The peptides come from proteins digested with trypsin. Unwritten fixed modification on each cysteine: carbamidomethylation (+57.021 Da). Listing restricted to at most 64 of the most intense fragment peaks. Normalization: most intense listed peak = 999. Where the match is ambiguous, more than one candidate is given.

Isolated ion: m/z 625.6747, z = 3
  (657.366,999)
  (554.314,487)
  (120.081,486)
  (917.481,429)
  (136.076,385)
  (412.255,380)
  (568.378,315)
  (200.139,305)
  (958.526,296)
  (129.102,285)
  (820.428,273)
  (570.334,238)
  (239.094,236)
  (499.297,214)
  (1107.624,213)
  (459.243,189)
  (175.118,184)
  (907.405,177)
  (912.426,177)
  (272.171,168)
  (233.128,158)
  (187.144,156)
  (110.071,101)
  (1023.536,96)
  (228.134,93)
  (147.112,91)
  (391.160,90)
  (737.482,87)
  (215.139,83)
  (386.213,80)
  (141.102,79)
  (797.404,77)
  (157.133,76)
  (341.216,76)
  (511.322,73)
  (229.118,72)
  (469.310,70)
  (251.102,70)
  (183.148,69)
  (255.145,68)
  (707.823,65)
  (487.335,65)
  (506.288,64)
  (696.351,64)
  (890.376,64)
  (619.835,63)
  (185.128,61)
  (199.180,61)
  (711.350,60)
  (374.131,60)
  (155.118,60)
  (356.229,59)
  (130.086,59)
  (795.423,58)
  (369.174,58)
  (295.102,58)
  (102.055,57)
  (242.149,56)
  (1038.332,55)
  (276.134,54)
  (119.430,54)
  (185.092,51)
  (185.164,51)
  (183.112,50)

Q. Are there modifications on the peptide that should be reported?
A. Nope.

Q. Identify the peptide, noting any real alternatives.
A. KVQIVFQDPYSALNPR, 99%

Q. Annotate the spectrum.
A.
- 657.366: y6
- 120.081: imm. F
- 917.481: y8
- 136.076: imm. Y
- 568.378: b5
- 200.139: internal VQ-CO
- 958.526: b8
- 820.428: y7
- 570.334: y5
- 499.297: y4
- 459.243: y8++
- 175.118: y1
- 272.171: y2
- 228.134: internal VQ
- 391.160: internal FQD
- 386.213: y3
- 157.133: internal AL-CO
- 341.216: internal VQI
- 469.310: b4
- 251.102: internal YS
- 255.145: y2-NH3
- 185.128: internal AL
- 356.229: b3
- 242.149: internal QI
- 276.134: internal FQ

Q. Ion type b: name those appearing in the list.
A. b3, b4, b5 and b8.

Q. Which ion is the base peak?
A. The signal at m/z 657.366 corresponds to y6, namely the last 6 residues (SALNPR), charge 1+.